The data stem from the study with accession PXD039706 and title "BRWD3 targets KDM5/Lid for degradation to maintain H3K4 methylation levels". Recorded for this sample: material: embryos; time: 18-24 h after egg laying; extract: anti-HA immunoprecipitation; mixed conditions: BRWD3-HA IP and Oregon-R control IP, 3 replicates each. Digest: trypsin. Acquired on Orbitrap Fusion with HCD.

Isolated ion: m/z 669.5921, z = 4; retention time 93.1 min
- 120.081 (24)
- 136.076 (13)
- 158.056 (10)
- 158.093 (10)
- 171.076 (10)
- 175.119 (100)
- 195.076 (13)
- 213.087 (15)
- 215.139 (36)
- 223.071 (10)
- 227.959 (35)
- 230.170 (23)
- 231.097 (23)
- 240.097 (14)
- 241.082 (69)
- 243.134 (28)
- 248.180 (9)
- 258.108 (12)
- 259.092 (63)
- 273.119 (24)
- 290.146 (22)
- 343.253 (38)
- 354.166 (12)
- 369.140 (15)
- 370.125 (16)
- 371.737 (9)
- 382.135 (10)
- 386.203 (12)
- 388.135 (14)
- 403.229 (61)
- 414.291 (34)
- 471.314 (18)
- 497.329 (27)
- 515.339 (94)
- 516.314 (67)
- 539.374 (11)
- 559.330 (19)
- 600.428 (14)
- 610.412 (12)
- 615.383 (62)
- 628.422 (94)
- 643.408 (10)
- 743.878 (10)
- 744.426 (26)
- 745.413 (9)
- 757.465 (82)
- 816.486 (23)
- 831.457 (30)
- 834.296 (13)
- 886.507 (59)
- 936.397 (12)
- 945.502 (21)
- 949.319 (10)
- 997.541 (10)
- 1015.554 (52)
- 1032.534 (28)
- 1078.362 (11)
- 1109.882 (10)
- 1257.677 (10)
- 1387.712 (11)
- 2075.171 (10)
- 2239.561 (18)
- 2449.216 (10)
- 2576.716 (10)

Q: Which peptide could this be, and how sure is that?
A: [TMT6plex]-IATLEEELEEEQSNSEVLLDR, 99%

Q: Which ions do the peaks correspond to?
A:
y(1)-NH3 158.093
y(1) 175.119
internal TL 215.139
whole tag 230.170
internal EE-CO 231.097
internal EQ-H2O 240.097
internal EE-H2O 241.082
internal LE 243.134
internal EQ 258.108
internal EE 259.092
y(2)-NH3 273.119
y(2) 290.146
b(1) 343.253
internal EEE-H2O 370.125
y(3)-NH3 386.203
internal EEE 388.135
y(3) 403.229
b(2) 414.291
b(3)-H2O 497.329
b(3) 515.339
y(4) 516.314
a(4) 600.428
b(4)-H2O 610.412
y(5) 615.383
b(4) 628.422
y(6) 744.426
b(5) 757.465
y(7) 831.457
b(6) 886.507
y(8) 945.502
b(7)-H2O 997.541
b(7) 1015.554
y(9) 1032.534
b(9) 1257.677

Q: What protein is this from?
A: Myosin heavy chain, non-muscle (zip, Q99323), residues 1822 to 1842 (not unique: other genes encoding it, 1).

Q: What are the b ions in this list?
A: b1, b2, b3, b4, b5, b6, b7 and b9.